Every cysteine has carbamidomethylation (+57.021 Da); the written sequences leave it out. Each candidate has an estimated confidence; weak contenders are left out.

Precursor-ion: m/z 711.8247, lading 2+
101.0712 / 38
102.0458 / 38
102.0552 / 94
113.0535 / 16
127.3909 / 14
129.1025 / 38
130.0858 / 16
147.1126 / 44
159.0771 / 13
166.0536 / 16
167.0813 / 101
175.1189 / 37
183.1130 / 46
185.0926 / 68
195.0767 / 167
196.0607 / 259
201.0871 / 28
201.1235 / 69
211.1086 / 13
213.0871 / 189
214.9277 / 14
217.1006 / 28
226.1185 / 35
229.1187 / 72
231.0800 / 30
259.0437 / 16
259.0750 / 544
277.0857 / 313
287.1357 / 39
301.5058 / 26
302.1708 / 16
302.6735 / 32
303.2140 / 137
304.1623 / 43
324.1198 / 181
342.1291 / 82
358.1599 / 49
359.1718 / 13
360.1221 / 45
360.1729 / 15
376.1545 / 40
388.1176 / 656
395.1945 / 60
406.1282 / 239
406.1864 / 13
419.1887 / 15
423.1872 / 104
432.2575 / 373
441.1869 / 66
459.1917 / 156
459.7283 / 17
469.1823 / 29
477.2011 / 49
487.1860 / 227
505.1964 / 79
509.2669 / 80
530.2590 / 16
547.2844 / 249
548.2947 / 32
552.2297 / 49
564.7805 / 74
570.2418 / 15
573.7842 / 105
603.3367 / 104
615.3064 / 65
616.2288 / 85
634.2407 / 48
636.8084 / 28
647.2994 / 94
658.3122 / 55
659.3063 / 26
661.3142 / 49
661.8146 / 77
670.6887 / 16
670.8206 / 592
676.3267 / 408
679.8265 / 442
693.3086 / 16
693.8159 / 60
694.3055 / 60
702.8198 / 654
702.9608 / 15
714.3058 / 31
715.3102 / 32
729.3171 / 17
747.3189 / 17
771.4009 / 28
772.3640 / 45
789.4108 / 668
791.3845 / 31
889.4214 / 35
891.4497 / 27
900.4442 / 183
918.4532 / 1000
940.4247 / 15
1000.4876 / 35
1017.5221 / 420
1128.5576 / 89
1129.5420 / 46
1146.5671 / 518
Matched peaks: 102.0552 a(1), 129.1025 y(1)-H2O, 130.0858 y(1)-NH3, 147.1126 y(1), 201.1235 int EV-CO, 211.1086 int EV-H2O, 213.0871 b(2)-CH4SO, 229.1187 int EV, 259.0750 b(2)-H2O, 277.0857 b(2), 303.2140 y(2), 342.1291 b(3)-CH4SO, 358.1599 int EVE, 376.1545 int M[+15.9949]EV, 388.1176 b(3)-H2O, 406.1282 b(3), 432.2575 y(3), 459.7283 y(7)(2+), 477.2011 a(4), 487.1860 b(4)-H2O, 505.1964 b(4), 509.2669 y(8)(2+), 530.2590 y(4)-NH3, 547.2844 y(4), 564.7805 y(9)-H2O(2+), 570.2418 b(5)-CH4SO, 573.7842 y(9)(2+), 615.3064 y(10)-CH4SO(2+), 616.2288 b(5)-H2O, 634.2407 b(5), 647.2994 y(10)(2+), 658.3122 y(5)-H2O, 659.3063 y(5)-NH3, 676.3267 y(5), 679.8265 precursor-CH4SO(2+), 702.8198 precursor-H2O(2+), 729.3171 b(6)-H2O, 747.3189 b(6), 771.4009 y(6)-H2O, 789.4108 y(6), 900.4442 y(7)-H2O, 918.4532 y(7), 1000.4876 y(8)-NH3, 1017.5221 y(8), 1128.5576 y(9)-H2O, 1129.5420 y(9)-NH3, 1146.5671 y(9)
Assignment: EM[+15.9949]EVELEDERK (near certain)
Modifications: oxidation on M2 | Formula: C57H95N15O25S | Theoretical neutral mass: 1421.6344 Da | Matched intensity: 74% | Backbone bonds with an ion: 10 of 10 | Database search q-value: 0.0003 | Protein: Myosin-9 (MYH9, P14105) | Observed mass: 1421.635 Da | Residues the ladder does not order: none

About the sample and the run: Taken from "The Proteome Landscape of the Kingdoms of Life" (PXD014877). Sample conditions: organism: Gallus gallus; fraction: high-pH fraction 7. Digestion enzyme: trypsin. Acquisition: HCD on Q Exactive.